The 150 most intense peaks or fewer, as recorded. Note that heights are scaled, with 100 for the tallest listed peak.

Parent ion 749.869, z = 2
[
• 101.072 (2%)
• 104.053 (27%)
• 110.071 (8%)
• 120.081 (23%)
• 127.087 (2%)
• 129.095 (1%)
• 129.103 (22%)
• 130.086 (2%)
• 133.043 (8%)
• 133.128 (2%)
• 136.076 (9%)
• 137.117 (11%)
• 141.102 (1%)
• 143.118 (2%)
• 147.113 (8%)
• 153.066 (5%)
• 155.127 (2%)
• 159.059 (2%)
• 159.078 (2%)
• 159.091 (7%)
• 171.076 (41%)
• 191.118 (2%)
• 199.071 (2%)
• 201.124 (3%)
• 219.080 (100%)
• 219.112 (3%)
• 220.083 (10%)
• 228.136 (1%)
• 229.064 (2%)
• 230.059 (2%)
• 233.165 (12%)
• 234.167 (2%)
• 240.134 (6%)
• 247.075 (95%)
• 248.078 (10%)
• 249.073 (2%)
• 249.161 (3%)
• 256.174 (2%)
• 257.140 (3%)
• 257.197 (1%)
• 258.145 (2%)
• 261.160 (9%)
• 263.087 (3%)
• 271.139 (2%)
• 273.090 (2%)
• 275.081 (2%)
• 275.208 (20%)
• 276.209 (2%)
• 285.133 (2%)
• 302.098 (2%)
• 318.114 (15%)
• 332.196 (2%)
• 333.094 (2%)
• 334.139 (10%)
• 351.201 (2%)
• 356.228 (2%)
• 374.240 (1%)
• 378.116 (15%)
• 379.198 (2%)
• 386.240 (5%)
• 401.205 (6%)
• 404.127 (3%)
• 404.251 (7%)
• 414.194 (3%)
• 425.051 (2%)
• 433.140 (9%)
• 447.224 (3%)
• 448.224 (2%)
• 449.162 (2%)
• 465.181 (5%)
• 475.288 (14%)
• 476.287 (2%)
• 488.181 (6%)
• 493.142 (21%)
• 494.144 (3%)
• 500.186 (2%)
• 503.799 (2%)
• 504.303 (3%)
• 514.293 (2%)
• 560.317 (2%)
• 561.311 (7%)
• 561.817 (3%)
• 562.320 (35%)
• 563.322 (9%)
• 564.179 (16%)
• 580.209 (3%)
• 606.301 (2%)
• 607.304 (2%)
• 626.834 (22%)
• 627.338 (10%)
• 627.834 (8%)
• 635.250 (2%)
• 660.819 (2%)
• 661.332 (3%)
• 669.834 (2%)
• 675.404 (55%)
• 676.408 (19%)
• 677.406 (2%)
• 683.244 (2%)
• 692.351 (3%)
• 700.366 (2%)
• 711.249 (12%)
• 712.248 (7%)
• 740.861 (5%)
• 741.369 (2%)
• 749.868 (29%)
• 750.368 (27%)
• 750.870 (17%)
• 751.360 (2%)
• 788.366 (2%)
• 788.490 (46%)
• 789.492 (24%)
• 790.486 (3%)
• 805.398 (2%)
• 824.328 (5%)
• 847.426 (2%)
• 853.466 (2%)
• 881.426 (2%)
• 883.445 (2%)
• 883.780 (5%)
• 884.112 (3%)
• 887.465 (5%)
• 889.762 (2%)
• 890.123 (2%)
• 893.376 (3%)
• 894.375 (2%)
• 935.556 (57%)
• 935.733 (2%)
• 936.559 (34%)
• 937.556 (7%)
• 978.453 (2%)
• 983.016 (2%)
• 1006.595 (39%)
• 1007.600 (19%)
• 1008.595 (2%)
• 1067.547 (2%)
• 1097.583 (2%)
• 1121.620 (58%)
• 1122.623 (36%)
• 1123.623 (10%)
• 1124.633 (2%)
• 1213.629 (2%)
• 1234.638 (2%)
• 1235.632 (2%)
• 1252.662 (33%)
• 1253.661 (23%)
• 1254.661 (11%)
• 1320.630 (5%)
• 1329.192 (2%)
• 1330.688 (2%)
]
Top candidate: DMMDAFILSAEKK
Certainty: confident, 99%
Molecular formula: C65H107N15O21S2; Protein match: Cytochrome P450 1B1 (CYP1B1, Q16678); Protein's organism: Homo sapiens; Neutral mass: 1497.723 Da; Stretches of unproven order: none
Fragment assignments: y1 at 147.113 | y2 at 275.208 | y3 at 404.251 | y4 at 475.288 | y5 at 562.320 | y6 at 675.404 | y7 at 788.490 | y8 at 935.556 | y9 at 1006.595 | y9++ at 503.799 | y10 at 1121.620 | y10++ at 561.311 | y11 at 1252.662 | y11++ at 626.834 | y12++ at 692.351 | b2 at 247.075 | b3 at 378.116 | b4 at 493.142 | b5 at 564.179 | b6 at 711.249 | b7 at 824.328 | y1-H2O at 129.103 | y1-NH3 at 130.086 | y2-H2O at 257.197 | y3-H2O at 386.240 | b2-H2O at 229.064 | a2 at 219.080 | prec-H2O++ at 740.861 | prec++ at 749.868 | internal SA at 159.078 | internal AF-CO at 191.118 | internal LS at 201.124 | internal AF at 219.112 | internal FI-CO at 233.165 | internal EK-H2O at 240.134 | internal EK at 258.145 | internal FI at 261.160 | internal MM at 263.087 | internal MDA at 318.114 | internal AFI at 332.196 | internal DAF at 334.139 | internal LSAE at 401.205 | internal DAFI at 447.224 | internal MDAF at 465.181 | imm(M) at 104.053 | imm(F) at 120.081 | a2 isotope at 220.083 | internal FI-CO isotope at 234.167 | b2 isotope at 248.078 | y2 isotope at 276.209 | internal DAFI isotope at 448.224 | y4 isotope at 476.287 | b4 isotope at 494.144 | y9++ isotope at 504.303 | y10++ isotope at 561.817 | y5 isotope at 563.322 | y11++ isotope at 627.338 | y11++ 2nd isotope at 627.834 | y6 isotope at 676.408 | y6 2nd isotope at 677.406 | b6 isotope at 712.248 | prec-H2O++ isotope at 741.369 | prec++ isotope at 750.368 | prec++ 2nd isotope at 750.870 | y7 isotope at 789.492 | y8 isotope at 936.559 | y8 2nd isotope at 937.556 | y9 isotope at 1007.600 | y9 2nd isotope at 1008.595 | y10 isotope at 1122.623 | y10 2nd isotope at 1123.623 | y10 3rd isotope at 1124.633 | y11 isotope at 1253.661 | y11 2nd isotope at 1254.661

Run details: The sample originates from Homo sapiens. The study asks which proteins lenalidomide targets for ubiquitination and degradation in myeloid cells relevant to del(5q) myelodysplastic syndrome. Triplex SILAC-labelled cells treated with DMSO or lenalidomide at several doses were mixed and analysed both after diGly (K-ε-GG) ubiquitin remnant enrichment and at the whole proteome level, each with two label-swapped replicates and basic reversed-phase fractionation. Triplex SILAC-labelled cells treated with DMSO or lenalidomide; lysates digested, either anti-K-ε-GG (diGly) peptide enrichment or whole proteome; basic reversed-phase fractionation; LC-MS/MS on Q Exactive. Sample details: extract: whole proteome; method: triplex SILAC (light/medium/heavy), basic reversed-phase fractionation, Q Exactive; silac mix: light DMSO, medium lenalidomide 1 uM, heavy lenalidomide 10 uM; fraction: 10. Peptides were generated by digestion with trypsin. The data were collected using HCD fragmentation.